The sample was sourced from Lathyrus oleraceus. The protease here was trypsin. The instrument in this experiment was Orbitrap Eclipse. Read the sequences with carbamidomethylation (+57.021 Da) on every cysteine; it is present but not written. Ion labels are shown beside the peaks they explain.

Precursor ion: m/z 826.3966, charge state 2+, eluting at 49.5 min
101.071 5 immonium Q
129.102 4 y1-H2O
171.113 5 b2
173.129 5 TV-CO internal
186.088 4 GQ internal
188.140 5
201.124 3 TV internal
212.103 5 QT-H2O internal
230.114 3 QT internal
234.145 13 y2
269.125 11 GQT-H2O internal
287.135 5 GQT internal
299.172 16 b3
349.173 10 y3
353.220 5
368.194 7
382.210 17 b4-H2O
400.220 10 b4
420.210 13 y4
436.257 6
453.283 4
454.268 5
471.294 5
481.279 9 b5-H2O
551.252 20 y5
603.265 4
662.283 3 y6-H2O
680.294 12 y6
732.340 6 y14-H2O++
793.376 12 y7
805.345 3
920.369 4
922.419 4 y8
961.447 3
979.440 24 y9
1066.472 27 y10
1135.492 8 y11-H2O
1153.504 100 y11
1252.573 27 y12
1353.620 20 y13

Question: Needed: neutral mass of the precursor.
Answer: 1650.779 Da. Working: subtract the proton mass 1.00728 from the m/z, then multiply by 2.

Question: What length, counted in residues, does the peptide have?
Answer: The peptide has 16 residues.

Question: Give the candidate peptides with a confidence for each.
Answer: LGQTVSSGELEMADSK - 0.99

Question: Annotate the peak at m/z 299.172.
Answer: m/z 299.172 corresponds to b3, i.e. the first 3 residues (LGQ), charge 1+.

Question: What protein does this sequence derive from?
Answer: Protein TIC110, chloroplastic (TIC110, O24303, Pisum sativum), residues 459 to 474 (not unique: other genes encoding it, 1).

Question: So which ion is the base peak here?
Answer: m/z 1153.504 is due to y11, that is, the last 11 residues (SSGELEMADSK), charge 1+.